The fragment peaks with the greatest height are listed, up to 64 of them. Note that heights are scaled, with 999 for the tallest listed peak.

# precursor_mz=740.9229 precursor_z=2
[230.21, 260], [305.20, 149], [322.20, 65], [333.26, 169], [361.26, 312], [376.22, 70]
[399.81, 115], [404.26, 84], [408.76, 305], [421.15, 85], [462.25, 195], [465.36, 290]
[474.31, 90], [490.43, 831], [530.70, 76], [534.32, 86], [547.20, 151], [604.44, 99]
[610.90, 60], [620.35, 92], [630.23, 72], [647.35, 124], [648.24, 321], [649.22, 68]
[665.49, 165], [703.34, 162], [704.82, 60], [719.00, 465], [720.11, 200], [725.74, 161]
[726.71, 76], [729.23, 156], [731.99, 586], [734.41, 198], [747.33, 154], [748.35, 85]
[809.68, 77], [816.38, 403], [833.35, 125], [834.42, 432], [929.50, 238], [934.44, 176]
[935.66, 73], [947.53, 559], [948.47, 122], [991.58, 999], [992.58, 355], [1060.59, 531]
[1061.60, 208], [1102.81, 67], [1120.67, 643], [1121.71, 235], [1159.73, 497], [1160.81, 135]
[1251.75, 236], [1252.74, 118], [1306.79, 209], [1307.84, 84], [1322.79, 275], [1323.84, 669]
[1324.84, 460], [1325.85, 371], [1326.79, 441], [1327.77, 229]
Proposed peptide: (tmt)-MEGTVSLLVFR - firm
Molecular formula: C64[13C]4H114N15[15N]O18S
Theoretical neutral mass: 1479.8322 Da
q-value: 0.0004
From protein: Partitioning defective 3 homolog (PARD3, Q8TEW0)
Species: Homo sapiens
Measured neutral mass: 1479.831 Da
Fragment matches: {"305.20": "y2-NH3", "322.20": "y2", "333.26": "a1", "361.26": "b1", "404.26": "y3-NH3", "421.15": "y3", "462.25": "a2", "490.43": "b2", "534.32": "y4", "547.20": "b3", "620.35": "a4", "630.23": "b4-H2O", "647.35": "y5", "648.24": "b4", "649.22": "b4 isotope", "731.99": "precursor-H2O(2+)", "734.41": "y6", "747.33": "b5", "748.35": "b5 isotope", "834.42": "b6", "929.50": "b7-H2O", "947.53": "b7", "948.47": "b7 isotope", "991.58": "y9", "992.58": "y9 isotope", "1060.59": "b8", "1061.60": "b8 isotope", "1102.81": "y10-H2O", "1120.67": "y10", "1121.71": "y10 isotope", "1159.73": "b9", "1160.81": "b9 isotope", "1306.79": "b10", "1307.84": "b10 isotope"}

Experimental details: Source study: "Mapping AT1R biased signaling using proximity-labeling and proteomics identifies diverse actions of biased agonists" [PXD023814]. Species sampled: Homo sapiens. Conditions of this sample: material: cells (streptavidin-enriched proximity-labeled proteins); genotype: doxycycline-inducible AT1R-APEX overexpression; extract: biotin-streptavidin enrichment; method: TMT multiplexed labeling, Orbitrap. The digestion used trypsin. Fragment ions were generated by CID. Fragments were measured at unit resolution, so match them within 0.5 m/z.